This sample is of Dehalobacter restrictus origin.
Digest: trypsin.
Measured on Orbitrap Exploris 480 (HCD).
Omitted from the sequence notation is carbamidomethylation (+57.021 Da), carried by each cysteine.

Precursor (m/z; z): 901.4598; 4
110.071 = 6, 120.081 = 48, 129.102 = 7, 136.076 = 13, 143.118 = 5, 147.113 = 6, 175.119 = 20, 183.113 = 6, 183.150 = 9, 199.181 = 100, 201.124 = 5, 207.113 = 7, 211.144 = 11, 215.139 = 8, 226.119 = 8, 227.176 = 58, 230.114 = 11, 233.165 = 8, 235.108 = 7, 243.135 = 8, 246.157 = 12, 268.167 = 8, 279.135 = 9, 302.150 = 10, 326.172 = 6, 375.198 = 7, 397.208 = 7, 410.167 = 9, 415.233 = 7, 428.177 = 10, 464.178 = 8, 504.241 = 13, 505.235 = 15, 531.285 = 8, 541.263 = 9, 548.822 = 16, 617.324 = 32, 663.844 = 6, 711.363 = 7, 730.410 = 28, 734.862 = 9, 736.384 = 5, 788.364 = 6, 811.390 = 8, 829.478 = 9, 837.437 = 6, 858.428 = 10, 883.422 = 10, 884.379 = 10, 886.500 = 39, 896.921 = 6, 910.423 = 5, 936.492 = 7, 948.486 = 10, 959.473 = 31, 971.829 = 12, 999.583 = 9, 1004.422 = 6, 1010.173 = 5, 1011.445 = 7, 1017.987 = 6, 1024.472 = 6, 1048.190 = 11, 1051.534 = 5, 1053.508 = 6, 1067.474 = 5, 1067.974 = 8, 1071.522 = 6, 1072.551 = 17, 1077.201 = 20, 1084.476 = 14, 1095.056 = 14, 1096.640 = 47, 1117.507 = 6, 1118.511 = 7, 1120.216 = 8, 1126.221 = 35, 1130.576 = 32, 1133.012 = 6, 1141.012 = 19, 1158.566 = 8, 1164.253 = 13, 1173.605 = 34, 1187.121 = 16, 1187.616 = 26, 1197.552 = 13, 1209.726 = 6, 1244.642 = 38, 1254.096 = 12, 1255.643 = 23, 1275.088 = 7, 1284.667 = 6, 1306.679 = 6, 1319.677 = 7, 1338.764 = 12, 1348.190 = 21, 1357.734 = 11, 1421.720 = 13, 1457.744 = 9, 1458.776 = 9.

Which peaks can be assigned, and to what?
| m/z | ion |
|---|---|
| 175.119 | y1 +R |
| 246.157 | y2 +A |
| 375.198 | y3 +E |
| 504.241 | y4 +E |
| 617.324 | y5 +L |
| 730.410 | y6 +I |
| 829.478 | y7 +V |
| 886.500 | y8 +G |
| 999.583 | y9 +L |
| 1096.640 | y10 +P |
| 548.822 | y10^2 |
| 1209.726 | y11 +L |
| 1338.764 | y12 +E |
| 936.492 | y16^2 |
| 1051.534 | y18^2 +TE |
| 1095.056 | y19^2 +S |
| 1130.576 | y20^2 +A |
| 1187.121 | y21^2 +I |
| 1255.643 | y22^2 +H |
| 837.437 | y22^3 |
| 1319.677 | y23^2 +Q |
| 1348.190 | y24^2 +G |
| 1421.720 | y25^2 +F |
| 971.829 | y26^3 +A |
| 1010.173 | y27^3 +D |
| 1048.190 | y28^3 +N |
| 1077.201 | y29^3 +S |
| 1126.221 | y30^3 +F |
| 227.176 | b2 +IL |
| 1197.552 | b21^2 |
| 1254.096 | b22^2 +L |
| 199.181 | a2 |
| 183.150 | internal-LP-CO |
| 207.113 | internal-FS-CO |
| 211.144 | internal-LP |
| 215.139 | internal-EL-CO |
| 235.108 | internal-FS |
| 243.135 | internal-EL |
| 268.167 | internal-PLG |
| 464.178 | internal-FSND |
| 110.071 | imm. H |
| 120.081 | imm. F |
| 1187.616 | y21^2 13C |

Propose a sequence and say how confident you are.
- ILFSNDAFGQHIASTERFDDELPLGVILEEAR [0.99]
Apparently also in the isolation window: ESQTLATITFQNFFR, 2+, precursor 901.96. Ions: y6 858.428, y7 959.473, y8 1072.551, y9 1173.605, y10 1244.642, y11 1357.734, y12 1458.776